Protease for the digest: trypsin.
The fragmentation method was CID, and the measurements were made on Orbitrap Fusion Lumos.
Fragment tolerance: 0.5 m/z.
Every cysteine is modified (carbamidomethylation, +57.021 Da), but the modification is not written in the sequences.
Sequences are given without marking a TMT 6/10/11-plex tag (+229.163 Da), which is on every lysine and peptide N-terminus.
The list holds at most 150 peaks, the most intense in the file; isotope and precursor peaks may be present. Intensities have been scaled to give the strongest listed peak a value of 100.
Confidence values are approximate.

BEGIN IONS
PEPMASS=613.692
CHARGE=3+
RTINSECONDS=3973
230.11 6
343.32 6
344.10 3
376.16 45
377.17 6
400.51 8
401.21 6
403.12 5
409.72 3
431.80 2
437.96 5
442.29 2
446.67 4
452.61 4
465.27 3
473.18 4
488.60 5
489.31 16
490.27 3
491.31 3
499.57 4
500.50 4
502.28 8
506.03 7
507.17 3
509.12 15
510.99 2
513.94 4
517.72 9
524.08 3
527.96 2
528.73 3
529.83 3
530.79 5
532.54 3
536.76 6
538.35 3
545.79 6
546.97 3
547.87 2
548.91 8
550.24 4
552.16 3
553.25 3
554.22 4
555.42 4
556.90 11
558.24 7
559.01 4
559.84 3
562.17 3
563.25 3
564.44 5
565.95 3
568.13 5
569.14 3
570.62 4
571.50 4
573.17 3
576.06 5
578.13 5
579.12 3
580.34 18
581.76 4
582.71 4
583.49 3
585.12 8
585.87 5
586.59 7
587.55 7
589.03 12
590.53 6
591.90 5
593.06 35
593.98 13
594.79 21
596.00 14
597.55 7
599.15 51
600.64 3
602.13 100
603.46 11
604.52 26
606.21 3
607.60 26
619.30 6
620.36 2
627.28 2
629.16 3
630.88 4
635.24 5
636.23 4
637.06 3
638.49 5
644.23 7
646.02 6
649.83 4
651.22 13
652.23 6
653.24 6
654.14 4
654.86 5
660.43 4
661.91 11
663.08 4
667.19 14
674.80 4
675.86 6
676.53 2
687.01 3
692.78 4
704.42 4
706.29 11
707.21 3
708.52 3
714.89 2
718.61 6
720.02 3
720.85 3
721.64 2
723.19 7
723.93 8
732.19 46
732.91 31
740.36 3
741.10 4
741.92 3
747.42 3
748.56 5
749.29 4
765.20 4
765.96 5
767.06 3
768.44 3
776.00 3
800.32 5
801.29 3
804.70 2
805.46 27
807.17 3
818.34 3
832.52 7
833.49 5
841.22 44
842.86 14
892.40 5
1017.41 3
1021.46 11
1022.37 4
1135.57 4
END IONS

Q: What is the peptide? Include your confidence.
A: IYSLVSENTNLK
ID confidence: 0.99
Other possibilities: none

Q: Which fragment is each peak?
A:
m/z 376.16: y1
m/z 377.17: y1+i
m/z 489.31: y2
m/z 490.27: y2+i
m/z 517.72: y7²⁺
m/z 593.06: b3
m/z 593.98: b3+i
m/z 603.46: y3
m/z 607.60: precursor-H2O³⁺
m/z 704.42: y4
m/z 706.29: b4
m/z 707.21: b4+i
m/z 732.19: b11²⁺
m/z 805.46: b5
m/z 818.34: y5
m/z 892.40: b6
m/z 1021.46: b7
m/z 1022.37: b7+i
m/z 1135.57: b8

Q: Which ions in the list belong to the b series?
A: b3, b4, b5, b6, b7, b8 and b11.

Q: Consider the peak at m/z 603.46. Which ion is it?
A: The peak at m/z 603.46 is the ion y3, which here means the last 3 residues (NLK), charge 1+.

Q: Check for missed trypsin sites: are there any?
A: None were missed.

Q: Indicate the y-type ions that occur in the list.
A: y1, y2, y3, y4, y5 and y7.